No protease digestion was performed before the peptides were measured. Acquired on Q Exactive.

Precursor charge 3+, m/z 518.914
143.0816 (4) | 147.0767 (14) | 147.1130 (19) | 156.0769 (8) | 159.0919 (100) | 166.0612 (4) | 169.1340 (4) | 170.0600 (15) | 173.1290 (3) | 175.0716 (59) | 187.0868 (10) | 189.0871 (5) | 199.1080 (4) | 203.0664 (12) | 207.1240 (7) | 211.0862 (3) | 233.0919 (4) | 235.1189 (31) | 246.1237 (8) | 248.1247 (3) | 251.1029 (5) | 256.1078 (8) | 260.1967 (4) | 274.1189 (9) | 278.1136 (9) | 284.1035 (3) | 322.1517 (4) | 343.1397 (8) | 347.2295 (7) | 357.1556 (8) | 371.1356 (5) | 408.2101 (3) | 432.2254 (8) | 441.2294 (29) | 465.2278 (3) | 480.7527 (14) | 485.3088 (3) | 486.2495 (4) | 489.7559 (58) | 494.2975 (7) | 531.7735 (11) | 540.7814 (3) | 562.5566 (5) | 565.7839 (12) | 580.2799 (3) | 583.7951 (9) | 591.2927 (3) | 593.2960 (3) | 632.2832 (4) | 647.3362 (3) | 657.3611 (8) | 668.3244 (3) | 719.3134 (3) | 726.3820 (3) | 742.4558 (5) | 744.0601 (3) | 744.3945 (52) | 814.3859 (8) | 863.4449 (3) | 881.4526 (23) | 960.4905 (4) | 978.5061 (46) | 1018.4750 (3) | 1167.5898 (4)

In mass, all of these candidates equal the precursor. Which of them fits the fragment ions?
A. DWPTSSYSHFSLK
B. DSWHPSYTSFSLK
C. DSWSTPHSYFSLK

C, which is DSWSTPHSYFSLK.

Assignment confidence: 0.99
Assigned peaks: 147.1130: y1 | 159.0919: immonium W | 175.0716: a2 | 189.0871: internal ST | 199.1080: internal TP | 203.0664: b2 | 207.1240: internal PH-CO | 233.0919: internal SY-H2O | 235.1189: internal PH | 246.1237: internal SW-CO | 251.1029: internal SY | 256.1078: internal SW-H2O | 260.1967: y2 | 274.1189: internal SW | 322.1517: internal PHS | 347.2295: y3 | 371.1356: b3-H2O | 432.2254: y7-H2O 2+ | 441.2294: y7 2+ | 480.7527: y8-H2O 2+ | 489.7559: y8 2+ | 494.2975: y4 | 583.7951: y10 2+ | 632.2832: internal PHSYF | 657.3611: y5 | 668.3244: y11-NH3 2+ | 719.3134: internal PHSYFS | 726.3820: y6-H2O | 744.3945: y6 | 863.4449: y7-H2O | 881.4526: y7 | 960.4905: y8-H2O | 978.5061: y8